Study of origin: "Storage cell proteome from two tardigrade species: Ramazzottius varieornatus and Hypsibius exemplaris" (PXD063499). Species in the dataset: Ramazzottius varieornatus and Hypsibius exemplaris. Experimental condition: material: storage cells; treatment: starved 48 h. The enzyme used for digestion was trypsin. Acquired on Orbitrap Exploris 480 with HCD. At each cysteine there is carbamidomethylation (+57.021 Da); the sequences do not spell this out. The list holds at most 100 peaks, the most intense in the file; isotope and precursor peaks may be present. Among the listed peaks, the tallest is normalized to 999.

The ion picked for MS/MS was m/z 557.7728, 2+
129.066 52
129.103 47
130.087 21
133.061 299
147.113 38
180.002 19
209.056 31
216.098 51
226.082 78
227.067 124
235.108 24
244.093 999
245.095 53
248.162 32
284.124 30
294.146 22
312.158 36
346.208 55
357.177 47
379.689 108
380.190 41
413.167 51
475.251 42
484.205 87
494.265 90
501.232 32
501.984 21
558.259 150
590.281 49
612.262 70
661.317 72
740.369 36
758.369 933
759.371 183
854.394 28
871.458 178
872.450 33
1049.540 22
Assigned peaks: y1-H2O (129.103), y1-NH3 (130.087), y1 (147.113), a2 (216.098), b2-H2O (226.082), b2-NH3 (227.067), b2 (244.093), b2 isotope (245.095), internal PAD (284.124), y3 (346.208), b3 (357.177), y7++ (379.689), y7++ isotope (380.190), internal PADE (413.167), y4 (475.251), internal PADEA (484.205), y5 (590.281), internal PADEAQ (612.262), y6 (661.317), y7 (758.369), y7 isotope (759.371), y8 (871.458)
Best match: DQLPADEAQK
Confidence: 99%
Elemental formula: C46H75N13O19 | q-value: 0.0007 | Observed mass: 1113.531 Da